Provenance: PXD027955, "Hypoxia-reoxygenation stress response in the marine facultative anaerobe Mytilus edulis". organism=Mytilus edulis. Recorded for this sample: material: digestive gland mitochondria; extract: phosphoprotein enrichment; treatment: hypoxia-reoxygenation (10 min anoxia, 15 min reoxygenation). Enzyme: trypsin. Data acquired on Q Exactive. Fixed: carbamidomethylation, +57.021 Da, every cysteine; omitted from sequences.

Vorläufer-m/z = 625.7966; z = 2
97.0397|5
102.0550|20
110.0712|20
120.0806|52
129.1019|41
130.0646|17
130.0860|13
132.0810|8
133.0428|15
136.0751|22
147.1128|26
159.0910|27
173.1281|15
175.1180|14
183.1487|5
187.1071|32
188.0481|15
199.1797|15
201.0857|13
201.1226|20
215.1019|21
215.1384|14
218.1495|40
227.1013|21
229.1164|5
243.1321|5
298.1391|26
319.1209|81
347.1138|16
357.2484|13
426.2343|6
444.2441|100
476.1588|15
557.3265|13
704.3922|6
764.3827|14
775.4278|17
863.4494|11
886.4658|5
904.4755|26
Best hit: CWEAFLPEAK, 99%
PTMs: only the fixed ones | Monoisotopic mass: 1249.5801 Da | Mass error: -1.2 ppm | Intensity explained: 70% | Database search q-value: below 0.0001 | Taxon: Mytilus edulis | Neutral mass: 1249.579 Da
Fragment ions: 147.11 (y1), 218.15 (y2), 444.24 (y4), 557.33 (y5), 704.39 (y6), 775.43 (y7), 904.48 (y8), 347.11 (b2), 476.16 (b3), 129.10 (y1-18), 130.09 (y1-17), 201.12 (y2-17), 426.23 (y4-18), 886.47 (y8-18), 133.04 (a1), 319.12 (a2), 201.09 (EA internal), 227.10 (PE internal), 298.14 (PEA internal), 102.06 (immonium E), 120.08 (immonium F), 159.09 (immonium W)